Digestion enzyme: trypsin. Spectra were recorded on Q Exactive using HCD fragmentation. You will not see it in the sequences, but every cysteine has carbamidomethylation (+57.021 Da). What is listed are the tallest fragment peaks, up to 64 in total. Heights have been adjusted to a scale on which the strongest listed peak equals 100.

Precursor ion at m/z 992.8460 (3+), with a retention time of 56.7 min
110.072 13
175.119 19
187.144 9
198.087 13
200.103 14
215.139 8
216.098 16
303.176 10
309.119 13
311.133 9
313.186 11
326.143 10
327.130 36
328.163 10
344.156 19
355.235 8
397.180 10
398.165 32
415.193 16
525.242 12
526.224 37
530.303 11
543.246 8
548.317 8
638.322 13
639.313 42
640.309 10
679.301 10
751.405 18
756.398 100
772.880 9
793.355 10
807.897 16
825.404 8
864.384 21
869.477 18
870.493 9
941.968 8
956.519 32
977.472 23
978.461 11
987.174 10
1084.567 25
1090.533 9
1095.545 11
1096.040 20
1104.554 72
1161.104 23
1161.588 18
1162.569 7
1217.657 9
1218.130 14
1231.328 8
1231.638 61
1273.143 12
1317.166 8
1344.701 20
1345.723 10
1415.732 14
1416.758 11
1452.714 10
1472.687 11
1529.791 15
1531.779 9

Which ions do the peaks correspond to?
175.12 is y1, 303.18 is y2, 530.30 is y4, 756.40 is y6, 869.48 is y7, 956.52 is y8, 1084.57 is y9, 1231.64 is y10, 1344.70 is y11, 1529.79 is y13, 941.97 is y16^2, 1104.55 is y19^2, 1161.10 is y20^2, 1217.66 is y21^2, 1317.17 is y23^2, 216.10 is b2, 344.16 is b3, 415.19 is b4, 543.25 is b5, 1095.55 is y19-H2O^2, 1096.04 is y19-NH3^2, 1273.14 is y22-NH3^2, 1415.73 is y25-H2O^2, 198.09 is b2-H2O, 326.14 is b3-H2O, 327.13 is b3-NH3, 397.18 is b4-H2O, 398.17 is b4-NH3, 525.24 is b5-H2O, 526.22 is b5-NH3, 638.32 is b6-H2O, 639.31 is b6-NH3, 751.41 is b7-H2O, 772.88 is b14-NH3^2, 807.90 is b15-H2O^2, 987.17 is prec-NH3^3, 200.10 is int. QA, 313.19 is int. AQL, 328.16 is int. QAQ, 355.24 is int. QLL, 679.30 is int. PLDSEH, 110.07 is imm H

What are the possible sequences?
#1 QSQAQLLPLDSEHNAIFQSLPENIQR - 99%

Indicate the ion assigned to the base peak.
At m/z 756.398 the ion is y6, which denotes the last 6 residues (PENIQR), charge 1+.

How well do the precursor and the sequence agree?
The m/z should be 992.8440 in theory, so the error is +2.0 ppm.